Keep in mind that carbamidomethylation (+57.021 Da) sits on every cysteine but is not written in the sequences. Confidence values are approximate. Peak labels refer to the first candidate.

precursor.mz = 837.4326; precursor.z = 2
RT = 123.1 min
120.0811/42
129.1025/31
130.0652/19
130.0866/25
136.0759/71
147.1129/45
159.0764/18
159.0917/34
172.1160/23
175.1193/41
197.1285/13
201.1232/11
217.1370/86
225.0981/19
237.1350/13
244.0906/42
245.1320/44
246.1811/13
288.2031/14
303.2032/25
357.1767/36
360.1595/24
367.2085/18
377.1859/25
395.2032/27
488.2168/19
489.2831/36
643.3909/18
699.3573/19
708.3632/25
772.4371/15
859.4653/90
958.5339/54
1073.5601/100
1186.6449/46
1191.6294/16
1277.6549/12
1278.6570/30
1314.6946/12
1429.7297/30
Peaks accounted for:
ion	m/z
y1	175.1193
y2	288.2031
y5	643.3909
y6	772.4371
y7	859.4653
y8	958.5339
y9	1073.5601
y10	1186.6449
y11	1314.6946
y12	1429.7297
b2	245.1320
b3	360.1595
b4	488.2168
a2	217.1370
int. LDQ	357.1767
Best hit: MLDQLDVSENQIIR [secure]
Mods: none
Calculated mass: 1672.8454 Da
Share of listed intensity explained: 49%
Bonds covered: 10 of 13
Protein: Protein Scribble homolog let-413 (let-413, O61967)

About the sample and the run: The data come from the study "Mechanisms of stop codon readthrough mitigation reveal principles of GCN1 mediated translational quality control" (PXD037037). Species listed for the study: Caenorhabditis elegans and Homo sapiens. Enzyme used for proteolysis: trypsin. Fragmentation was carried out by HCD, with Q Exactive HF as the instrument.